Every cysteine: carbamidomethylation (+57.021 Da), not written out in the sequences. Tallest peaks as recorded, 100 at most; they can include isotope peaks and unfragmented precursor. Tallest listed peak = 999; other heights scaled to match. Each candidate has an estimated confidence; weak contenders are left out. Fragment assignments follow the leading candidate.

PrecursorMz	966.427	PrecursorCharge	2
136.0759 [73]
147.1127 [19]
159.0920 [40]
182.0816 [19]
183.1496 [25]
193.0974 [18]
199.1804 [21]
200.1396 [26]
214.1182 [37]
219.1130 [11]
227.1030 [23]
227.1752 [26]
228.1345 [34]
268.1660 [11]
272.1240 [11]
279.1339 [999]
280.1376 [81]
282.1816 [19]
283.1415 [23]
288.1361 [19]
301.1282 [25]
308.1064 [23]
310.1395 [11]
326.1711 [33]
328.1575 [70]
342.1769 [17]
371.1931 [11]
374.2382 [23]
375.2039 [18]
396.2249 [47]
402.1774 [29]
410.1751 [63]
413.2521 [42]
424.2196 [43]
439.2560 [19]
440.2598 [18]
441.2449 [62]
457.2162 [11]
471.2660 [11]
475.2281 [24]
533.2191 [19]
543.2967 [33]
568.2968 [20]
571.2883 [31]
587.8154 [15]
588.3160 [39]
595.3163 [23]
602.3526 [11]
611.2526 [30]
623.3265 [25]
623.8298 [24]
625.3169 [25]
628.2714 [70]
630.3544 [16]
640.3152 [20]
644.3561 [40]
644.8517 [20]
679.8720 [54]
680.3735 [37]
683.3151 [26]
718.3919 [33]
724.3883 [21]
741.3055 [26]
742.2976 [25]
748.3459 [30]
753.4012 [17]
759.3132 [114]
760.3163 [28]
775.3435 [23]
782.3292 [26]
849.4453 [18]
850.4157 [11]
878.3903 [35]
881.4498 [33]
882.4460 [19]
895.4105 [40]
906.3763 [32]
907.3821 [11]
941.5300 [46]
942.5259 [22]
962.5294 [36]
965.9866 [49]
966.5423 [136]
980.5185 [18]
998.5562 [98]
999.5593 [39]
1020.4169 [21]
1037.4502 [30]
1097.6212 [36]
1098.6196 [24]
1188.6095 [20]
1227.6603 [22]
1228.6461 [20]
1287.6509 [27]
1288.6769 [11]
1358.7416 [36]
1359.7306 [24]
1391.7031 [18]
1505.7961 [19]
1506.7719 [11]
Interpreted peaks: 182.0816 [y1], 279.1339 [y2], 410.1751 [y3], 1037.4502 [y8], 214.1182 [b3], 328.1575 [b4], 441.2449 [b5], 588.3160 [b6], 748.3459 [b7], 895.4105 [b8], 1020.4169 [y8-NH3], 424.2196 [b5-NH3], 571.2883 [b6-NH3], 878.3903 [b8-NH3], 413.2521 [a5], 200.1396 [NI-CO internal], 227.1030 [PE internal], 228.1345 [NI internal], 288.1361 [TW internal], 301.1282 [WN internal], 308.1064 [FC internal], 375.2039 [NIF internal], 402.1774 [TWN internal], 533.2191 [TWNM internal], 628.2714 [PETWN internal], 759.3132 [PETWNM internal], 136.0759 [imm. Y], 159.0920 [imm. W], 280.1376 [y2 M+1], 760.3163 [PETWNM internal M+1]
Proposed sequence: GGVNIFCFPETWNMPY - 99%
Calculated mass: 1930.8382 Da
Measured neutral mass: 1930.839 Da
Termini: one end was not made by the enzyme
Order not shown by the fragments: G1-V3, P9-N13

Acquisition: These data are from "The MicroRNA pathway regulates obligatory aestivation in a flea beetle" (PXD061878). The analysed material came from Psylliodes chrysocephalus. Recorded for this sample: material: whole body, adult females (pool of 4). Protein digestion was performed with trypsin. Instrument = Q Exactive; fragmentation = HCD.